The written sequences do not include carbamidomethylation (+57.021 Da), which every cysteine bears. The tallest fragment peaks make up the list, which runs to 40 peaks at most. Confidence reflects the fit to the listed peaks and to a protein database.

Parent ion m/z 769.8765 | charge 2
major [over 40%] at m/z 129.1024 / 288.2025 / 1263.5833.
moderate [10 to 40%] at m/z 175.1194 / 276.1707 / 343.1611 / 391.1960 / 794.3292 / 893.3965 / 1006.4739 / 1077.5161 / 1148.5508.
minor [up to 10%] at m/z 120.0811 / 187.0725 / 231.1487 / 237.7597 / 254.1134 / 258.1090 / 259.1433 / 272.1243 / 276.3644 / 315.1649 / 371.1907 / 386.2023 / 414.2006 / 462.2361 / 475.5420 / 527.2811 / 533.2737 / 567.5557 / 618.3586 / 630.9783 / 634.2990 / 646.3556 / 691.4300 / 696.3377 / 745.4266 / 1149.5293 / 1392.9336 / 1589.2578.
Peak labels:
ion	m/z
y1	175.1194
y2	288.2025
y5	634.2990
y6	794.3292
y7	893.3965
y8	1006.4739
y9	1077.5161
y10	1148.5508
y11	1263.5833
y12^2	696.3377
b2	276.1707
b3	391.1960
b4	462.2361
b5	533.2737
b6	646.3556
b7	745.4266
y3-NH3	386.2023
b2-NH3	259.1433
b6-NH3^2	315.1649
a6	618.3586
internal-DA	187.0725
internal-DAA	258.1090
internal-DAAL	371.1907
immonium F	120.0811
Sequence: FKDAALVCACDLR (0.99)
Modified residues: only the fixed ones; Elemental formula: C65H107N19O20S2; Monoisotopic mass: 1537.7381 Da; Error: +0.2 ppm; Bond coverage: 10 of 12; Source protein: Uncharacterized protein (NVIE_012360, A0A060HFU1); Neutral mass: 1537.738 Da; Residues whose order the peaks leave open: A9-D11

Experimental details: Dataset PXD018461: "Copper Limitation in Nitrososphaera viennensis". The sample comes from Nitrososphaera viennensis EN76. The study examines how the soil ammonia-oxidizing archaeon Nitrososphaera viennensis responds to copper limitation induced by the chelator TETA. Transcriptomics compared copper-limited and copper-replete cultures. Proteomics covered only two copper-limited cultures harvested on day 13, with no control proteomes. Biomass filtered, bead-beating lysis, TRIzol protein extraction, methanol/acetone wash, in-solution Lys-C/trypsin digestion, desalting; 0.5 µg peptides on EASY-Spray C18, label-free DDA HCD on Q Exactive Plus. The sample: strain: EN76; material: cells; treatment: copper limitation (TETA chelator); time: 13 days; extract: TRIzol protein extract. Cleavage enzyme: trypsin. Instrument of acquisition: Q Exactive Plus. Processing: isotope clusters collapsed and converted to charge 1; other peaks left as measured.